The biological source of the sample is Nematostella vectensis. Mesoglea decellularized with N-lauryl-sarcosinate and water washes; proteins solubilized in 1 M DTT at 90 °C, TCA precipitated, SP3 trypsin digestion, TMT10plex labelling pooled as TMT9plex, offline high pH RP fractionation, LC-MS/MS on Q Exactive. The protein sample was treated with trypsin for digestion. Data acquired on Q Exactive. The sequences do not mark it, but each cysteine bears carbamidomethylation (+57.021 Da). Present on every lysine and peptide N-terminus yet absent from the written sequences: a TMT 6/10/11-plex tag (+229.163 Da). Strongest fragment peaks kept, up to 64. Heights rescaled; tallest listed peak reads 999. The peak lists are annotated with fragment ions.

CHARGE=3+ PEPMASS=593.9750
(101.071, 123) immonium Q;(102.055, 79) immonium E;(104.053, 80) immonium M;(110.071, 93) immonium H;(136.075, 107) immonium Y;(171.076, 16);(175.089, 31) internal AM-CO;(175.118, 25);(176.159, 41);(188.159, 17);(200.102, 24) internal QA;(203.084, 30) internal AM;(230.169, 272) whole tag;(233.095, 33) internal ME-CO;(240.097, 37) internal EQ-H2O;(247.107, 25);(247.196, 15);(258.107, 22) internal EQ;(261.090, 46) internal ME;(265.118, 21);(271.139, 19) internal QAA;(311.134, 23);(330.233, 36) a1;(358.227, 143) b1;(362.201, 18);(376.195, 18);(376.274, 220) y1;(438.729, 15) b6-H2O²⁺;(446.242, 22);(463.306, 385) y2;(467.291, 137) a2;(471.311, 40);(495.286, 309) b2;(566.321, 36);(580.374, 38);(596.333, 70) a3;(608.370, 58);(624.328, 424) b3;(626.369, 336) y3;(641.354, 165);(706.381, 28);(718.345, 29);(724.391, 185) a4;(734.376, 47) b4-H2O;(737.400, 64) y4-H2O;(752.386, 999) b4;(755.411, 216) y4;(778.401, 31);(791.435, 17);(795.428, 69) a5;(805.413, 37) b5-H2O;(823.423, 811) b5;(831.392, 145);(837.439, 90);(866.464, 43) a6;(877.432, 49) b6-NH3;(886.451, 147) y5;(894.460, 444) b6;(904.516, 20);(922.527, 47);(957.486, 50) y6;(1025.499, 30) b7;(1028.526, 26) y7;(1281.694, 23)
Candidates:
#1 QHEQAAMEYSK, 0.99
Modifications: only the fixed ones
Formula: C71[13C]8H124N18[15N]2O24S
Theoretical neutral mass: 1778.9027 Da
Protein match: CAP-Gly domain-containing protein (NEMVEDRAFT_v1g129078, A7SRR5)
Protein's organism: Nematostella vectensis
Stretches of unproven order: none